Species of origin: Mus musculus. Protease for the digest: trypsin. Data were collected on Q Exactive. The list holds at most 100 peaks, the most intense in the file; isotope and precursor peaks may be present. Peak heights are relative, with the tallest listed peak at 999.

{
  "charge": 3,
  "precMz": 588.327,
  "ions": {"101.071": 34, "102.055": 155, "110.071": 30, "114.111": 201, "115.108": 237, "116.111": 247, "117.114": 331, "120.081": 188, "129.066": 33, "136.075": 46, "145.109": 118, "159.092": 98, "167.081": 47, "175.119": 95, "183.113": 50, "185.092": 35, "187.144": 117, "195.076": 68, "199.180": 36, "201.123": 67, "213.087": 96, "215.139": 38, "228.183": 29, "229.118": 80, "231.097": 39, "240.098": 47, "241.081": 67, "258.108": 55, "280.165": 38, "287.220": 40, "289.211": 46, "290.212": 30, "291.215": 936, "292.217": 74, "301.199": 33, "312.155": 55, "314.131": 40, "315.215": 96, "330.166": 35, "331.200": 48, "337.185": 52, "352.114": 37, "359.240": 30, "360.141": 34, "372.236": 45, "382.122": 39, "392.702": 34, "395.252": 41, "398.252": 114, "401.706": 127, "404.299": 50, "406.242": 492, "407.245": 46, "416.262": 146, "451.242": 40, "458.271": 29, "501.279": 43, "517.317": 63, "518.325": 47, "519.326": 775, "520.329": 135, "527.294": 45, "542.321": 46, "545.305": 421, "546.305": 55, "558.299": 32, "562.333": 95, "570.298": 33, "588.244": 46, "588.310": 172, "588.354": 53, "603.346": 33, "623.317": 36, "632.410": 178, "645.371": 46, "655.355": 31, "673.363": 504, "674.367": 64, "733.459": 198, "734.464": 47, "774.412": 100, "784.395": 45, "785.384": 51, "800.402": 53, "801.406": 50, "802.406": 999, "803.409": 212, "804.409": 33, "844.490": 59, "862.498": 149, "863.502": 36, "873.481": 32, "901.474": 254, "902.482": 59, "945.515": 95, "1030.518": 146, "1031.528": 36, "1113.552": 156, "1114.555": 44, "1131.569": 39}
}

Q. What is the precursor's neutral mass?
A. Result 1761.959 Da; calc: (m/z − 1.00728) × 3.

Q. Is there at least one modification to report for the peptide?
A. Yes. What should be reported: an iTRAQ 4-plex tag on the N-terminus and an iTRAQ 4-plex tag on K13.

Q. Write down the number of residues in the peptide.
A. Its length is 13 residues.

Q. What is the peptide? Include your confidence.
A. (itraq4)-GLTEQEVETILDK(itraq4) (99%)

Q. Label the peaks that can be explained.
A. y1 (291.22) | y2 (406.24) | y3 (519.33) | y4 (632.41) | y5 (733.46) | y6 (862.50) | b2 (315.22) | b3 (416.26) | b4 (545.31) | b5 (673.36) | b6 (802.41) | b7 (901.47) | b8 (1030.52) | b9 (1131.57) | y6-H2O (844.49) | b3-H2O (398.25) | b4-H2O (527.29) | b5-H2O (655.36) | b6-H2O (784.40) | b6-NH3 (785.38) | b9-H2O (1113.55) | a2 (287.22) | a5 (645.37) | a6 (774.41) | a7 (873.48) | internal-LT-CO (187.14) | internal-EV-CO (201.12) | internal-TE-H2O (213.09) | internal-LT (215.14) | internal-EV (229.12) | internal-TE (231.10) | internal-EQ-H2O (240.10) | internal-EQ (258.11) | internal-VET-H2O (312.16) | internal-VET (330.17) | imm(Q) (101.07) | imm(E) (102.06) | cleaved tag (145.11) | reporter ion (114.11) | reporter ion (115.11) | reporter ion (116.11) | reporter ion (117.11) | y1 isotope (292.22) | y2 isotope (407.25) | y3 isotope (520.33) | b4 isotope (546.31) | b5 isotope (674.37) | y5 isotope (734.46) | b6 isotope (803.41) | b6 2nd isotope (804.41) | y6 isotope (863.50) | b7 isotope (902.48) | b8 isotope (1031.53) | b9-H2O isotope (1114.56)